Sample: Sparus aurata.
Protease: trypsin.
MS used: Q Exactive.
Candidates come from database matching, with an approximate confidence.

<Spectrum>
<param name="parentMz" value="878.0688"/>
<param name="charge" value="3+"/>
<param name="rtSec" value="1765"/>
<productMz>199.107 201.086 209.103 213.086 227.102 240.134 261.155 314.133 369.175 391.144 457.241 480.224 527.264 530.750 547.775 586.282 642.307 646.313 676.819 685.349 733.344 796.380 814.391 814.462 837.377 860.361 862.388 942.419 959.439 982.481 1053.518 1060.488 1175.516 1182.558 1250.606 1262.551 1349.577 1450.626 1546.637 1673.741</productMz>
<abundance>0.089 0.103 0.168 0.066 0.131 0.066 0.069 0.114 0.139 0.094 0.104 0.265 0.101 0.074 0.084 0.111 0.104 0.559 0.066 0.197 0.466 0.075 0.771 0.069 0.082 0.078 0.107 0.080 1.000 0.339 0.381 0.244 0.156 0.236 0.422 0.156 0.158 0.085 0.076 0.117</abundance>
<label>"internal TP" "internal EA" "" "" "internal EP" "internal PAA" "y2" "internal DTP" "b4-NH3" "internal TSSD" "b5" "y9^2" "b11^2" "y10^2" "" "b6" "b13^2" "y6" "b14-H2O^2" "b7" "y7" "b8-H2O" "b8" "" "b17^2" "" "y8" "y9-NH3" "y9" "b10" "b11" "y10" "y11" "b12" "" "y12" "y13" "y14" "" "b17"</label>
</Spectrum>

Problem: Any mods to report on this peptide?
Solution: No modification to report.

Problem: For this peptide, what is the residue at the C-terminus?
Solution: The residue is lysine (K).

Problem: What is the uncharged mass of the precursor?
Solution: Applying (m/z − 1.00728) × 3 yields 2631.185 Da.

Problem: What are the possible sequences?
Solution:
#1 KGEAAEVEPAAETSSDTPESPSSNNK (confidence 99%)

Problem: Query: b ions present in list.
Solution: b5, b6, b7, b8, b10, b11, b12, b13 and b17.

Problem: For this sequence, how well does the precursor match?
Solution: Taking 878.0667 as the calculated m/z, the error equals +2.4 ppm.

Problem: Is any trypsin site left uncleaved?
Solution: Cleavage did not occur after K1; the total is 1.